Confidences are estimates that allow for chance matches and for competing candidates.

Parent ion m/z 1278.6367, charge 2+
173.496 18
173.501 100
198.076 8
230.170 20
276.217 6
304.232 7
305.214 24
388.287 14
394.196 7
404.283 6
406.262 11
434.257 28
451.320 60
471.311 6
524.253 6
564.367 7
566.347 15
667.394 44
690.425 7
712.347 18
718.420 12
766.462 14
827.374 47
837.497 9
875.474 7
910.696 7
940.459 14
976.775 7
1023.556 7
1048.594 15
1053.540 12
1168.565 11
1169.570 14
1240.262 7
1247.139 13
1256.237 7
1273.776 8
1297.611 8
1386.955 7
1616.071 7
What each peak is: y1 +K[+304.2071] 451.320 | y2 +D 566.347 | y3 +T 667.394 | y4 +V 766.462 | y5 +A 837.497 | b1 +[+304.2071]-E 434.257 | b3 +YD 712.347 | b4 +D 827.374 | b5 +L 940.459 | b6 +L 1053.540 | b7 +D 1168.565 | b8 +E 1297.611 | y7-CH4SO 1048.594 | a1 406.262 | cleaved tag 305.214 | b7 M+1 1169.570
Plausible peptides:
- [+304.2071]-EYDDLLDEFM[+15.9949]QAVTDK[+304.2071] - 0.99
Chemical formula: C100[13C]14H176N20[15N]4O39S
Calculated monoisotopic mass: 2555.2598 Da
Precursor error: -0.4 ppm
Backbone bonds with an ion: 12 of 15
Order taken from the database: Y2-D3, F9-Q11

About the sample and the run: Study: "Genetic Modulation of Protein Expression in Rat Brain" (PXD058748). The sample under study is from Rattus norvegicus. Recorded for this sample: material: whole brain. Digestion: trypsin. How were the spectra acquired? On Orbitrap Fusion, using HCD.